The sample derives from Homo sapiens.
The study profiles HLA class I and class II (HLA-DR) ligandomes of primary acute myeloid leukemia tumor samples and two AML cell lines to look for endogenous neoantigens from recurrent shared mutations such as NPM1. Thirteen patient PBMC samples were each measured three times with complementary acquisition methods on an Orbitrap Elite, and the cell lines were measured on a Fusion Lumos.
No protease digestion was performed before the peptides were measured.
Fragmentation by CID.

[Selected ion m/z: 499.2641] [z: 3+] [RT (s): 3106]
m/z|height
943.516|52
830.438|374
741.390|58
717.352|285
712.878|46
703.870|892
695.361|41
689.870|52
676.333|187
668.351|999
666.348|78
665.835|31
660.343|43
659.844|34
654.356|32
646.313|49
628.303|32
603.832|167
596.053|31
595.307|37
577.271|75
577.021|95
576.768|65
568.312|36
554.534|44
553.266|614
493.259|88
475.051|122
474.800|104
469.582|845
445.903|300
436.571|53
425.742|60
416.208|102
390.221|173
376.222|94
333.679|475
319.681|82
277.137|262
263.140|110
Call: RMQHLIAREAEAA (confident, 99%)
Modified residues: none
Molecular formula: C62H106N22O19S
Precursor mass error: -1.4 ppm
Source protein: Pyruvate kinase PKM (PKM, P14618)
Position in protein: 376-388
Species: Homo sapiens
Measured neutral mass: 1494.770 Da
Ion assignments:
277.14 → b4^2
333.68 → b5^2
390.22 → b6^2
416.21 → b3
425.74 → b7^2
493.26 → p-H2O^3
553.27 → b4
568.31 → b9^2
603.83 → b10^2
628.30 → y6-H2O
646.31 → y6
659.84 → b11-NH3^2
660.34 → b11-NH3^2 isotope
666.35 → b5
668.35 → b11^2
695.36 → b12-NH3^2
703.87 → b12^2
717.35 → y7
830.44 → y8
943.52 → y9